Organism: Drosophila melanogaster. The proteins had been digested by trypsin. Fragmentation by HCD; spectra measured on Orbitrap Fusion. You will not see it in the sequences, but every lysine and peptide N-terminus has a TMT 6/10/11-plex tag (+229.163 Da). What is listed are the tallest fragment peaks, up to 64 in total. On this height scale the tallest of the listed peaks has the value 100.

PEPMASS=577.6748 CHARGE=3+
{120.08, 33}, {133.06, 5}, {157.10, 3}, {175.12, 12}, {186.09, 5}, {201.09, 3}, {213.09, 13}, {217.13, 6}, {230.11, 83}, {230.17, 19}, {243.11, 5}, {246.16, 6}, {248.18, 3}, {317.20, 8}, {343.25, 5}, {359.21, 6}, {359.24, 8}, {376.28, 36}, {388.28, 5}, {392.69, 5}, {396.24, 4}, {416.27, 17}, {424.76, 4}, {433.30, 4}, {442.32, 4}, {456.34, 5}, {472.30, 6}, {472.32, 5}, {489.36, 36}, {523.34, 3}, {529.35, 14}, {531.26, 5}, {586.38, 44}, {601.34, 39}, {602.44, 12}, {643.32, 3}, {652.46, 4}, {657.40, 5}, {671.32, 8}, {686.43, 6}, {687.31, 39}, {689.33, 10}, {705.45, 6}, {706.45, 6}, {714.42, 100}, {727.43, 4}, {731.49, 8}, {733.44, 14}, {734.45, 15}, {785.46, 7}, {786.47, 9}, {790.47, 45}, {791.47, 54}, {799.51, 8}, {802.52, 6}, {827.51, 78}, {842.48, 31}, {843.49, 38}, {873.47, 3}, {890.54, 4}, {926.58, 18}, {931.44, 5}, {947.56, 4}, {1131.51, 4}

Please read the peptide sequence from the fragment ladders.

From precursor m/z 577.6748 and charge 3+, the neutral mass comes to 1730.003 Da.

y ladder from the C-terminus, baseline water + proton = 19.018:
y1 175.12: +156.10 = R
y2 246.16: +71.04 = A
y3 359.24: +113.08 = L/I
y4 472.32: +113.08 = L/I
y6 657.40: +185.08 = a gap that may be A + N, or G + Q (this step gives no order)
y7 714.42: +57.02 = G
y8 785.46: +71.04 = A
y9 842.48: +57.02 = G
Beyond the last y ion, up to the whole peptide (MH+): 888.53 = a stretch that the mass alone does not identify

We read the b series from the N-terminus, starting from a proton (1.007):
b1 317.20: +316.19 = S with the terminal +229.16
b2 416.27: +99.07 = V
b3 529.35: +113.08 = L/I
b4 586.38: +57.03 = G
b5 733.44: +147.06 = F
b6 790.47: +57.03 = G

Between the cleavages of b 790.47 and y 842.48, by the precursor mass: 99.07 = V

That gives SVLGFGVGAG[185.08]LLAR; these steps do not settle the rest. L stands for leucine or isoleucine, which have the same mass.

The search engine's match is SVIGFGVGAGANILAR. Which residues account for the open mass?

Gap 185.08 -> AN (185.080)
The peptide's calculated mass is 1730.004 Da.

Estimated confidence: 99%
Annotation: 120.08 (imm(F)) | 175.12 (y1) | 186.09 (internal GAG) | 230.17 (whole tag) | 243.11 (internal GAN) | 246.16 (y2) | 317.20 (b1) | 359.24 (y3) | 388.28 (a2) | 416.27 (b2) | 472.32 (y4) | 529.35 (b3) | 586.38 (b4) | 657.40 (y6) | 705.45 (a5) | 714.42 (y7) | 733.44 (b5) | 785.46 (y8) | 790.47 (b6) | 842.48 (y9)